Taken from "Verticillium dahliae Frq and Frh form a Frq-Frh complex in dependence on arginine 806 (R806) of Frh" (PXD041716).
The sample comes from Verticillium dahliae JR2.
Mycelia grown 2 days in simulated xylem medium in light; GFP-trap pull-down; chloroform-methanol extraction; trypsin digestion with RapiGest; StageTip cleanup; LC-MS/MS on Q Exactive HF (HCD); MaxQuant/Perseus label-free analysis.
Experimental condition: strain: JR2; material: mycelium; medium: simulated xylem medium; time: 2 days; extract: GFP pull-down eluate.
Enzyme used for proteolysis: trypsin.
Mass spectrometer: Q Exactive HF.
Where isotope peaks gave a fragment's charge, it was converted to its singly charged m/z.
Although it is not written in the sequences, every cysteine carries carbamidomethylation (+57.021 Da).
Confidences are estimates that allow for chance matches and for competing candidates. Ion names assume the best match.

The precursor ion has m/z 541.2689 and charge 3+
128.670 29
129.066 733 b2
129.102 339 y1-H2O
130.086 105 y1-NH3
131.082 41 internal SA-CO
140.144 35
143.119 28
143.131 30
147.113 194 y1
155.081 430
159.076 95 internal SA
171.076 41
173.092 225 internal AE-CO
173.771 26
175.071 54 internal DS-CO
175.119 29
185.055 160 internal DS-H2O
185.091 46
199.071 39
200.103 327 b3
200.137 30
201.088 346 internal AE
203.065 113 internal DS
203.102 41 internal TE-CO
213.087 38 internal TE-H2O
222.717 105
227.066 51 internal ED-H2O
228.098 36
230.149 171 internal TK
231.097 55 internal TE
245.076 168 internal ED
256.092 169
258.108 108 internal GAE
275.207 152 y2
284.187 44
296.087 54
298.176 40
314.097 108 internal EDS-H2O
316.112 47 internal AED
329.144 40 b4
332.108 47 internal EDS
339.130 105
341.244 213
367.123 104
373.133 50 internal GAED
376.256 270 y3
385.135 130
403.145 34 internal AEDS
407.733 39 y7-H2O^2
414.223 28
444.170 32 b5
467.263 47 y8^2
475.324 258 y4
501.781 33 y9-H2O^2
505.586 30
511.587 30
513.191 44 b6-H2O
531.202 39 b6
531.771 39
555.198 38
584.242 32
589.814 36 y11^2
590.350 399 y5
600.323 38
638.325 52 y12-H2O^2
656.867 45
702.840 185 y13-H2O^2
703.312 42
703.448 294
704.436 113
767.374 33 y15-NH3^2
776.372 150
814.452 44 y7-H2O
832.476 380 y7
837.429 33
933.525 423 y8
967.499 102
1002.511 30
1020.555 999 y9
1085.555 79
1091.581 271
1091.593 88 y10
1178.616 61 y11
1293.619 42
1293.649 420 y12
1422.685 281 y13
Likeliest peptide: AGAEDSASTELDVTKK
Estimated probability: 99%
Other candidates: n/a
Formula: C66H112N18O29; Calculated mass: 1620.7843 Da; Mass error: +0.4 ppm; Matched intensity: 71%; Protein match: Large ribosomal subunit protein uL3 (BJF96_g443, A0A2J8CI74); Species: Verticillium dahliae; Neutral mass: 1620.785 Da